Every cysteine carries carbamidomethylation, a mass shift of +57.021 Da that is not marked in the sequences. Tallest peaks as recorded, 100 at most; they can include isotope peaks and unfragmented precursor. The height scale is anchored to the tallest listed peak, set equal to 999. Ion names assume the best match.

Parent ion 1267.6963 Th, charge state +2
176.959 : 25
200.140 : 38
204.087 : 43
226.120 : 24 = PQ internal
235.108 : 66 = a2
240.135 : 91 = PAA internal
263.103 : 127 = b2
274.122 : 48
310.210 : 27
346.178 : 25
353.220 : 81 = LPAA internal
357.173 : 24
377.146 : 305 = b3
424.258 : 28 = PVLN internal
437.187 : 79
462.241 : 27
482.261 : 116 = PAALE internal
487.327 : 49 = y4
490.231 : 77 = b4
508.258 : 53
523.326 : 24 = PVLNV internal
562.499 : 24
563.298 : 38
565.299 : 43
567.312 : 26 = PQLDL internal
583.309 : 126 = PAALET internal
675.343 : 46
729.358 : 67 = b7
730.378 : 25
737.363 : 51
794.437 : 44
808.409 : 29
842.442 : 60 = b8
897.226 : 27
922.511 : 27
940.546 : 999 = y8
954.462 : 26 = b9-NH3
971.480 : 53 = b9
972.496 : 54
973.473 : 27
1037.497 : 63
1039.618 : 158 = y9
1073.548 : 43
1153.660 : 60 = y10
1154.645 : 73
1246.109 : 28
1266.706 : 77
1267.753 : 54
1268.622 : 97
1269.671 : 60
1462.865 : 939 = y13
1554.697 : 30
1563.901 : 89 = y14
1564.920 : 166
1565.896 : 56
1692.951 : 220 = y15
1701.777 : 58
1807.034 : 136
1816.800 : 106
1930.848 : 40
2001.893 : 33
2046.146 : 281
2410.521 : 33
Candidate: DFNLPAALETPVLNVPQLDLQVK
Estimated probability: 99%
Not ruled out: -
Modifications: none | Formula: C116H188N28O35 | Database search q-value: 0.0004 | Observed mass: 2533.378 Da | Order not shown by the fragments: D1-F2, P5-A7, P11-L13, P16-D19, L20-K23

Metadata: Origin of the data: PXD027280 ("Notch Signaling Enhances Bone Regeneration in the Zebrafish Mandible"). organism=Danio rerio. Sample details: material: regenerating mandible tissue. The protease used was trypsin. The instrument in this experiment was Q Exactive HF. Peaks come from MaxQuant's processed lists, in which most multiply charged fragments are given as 1+.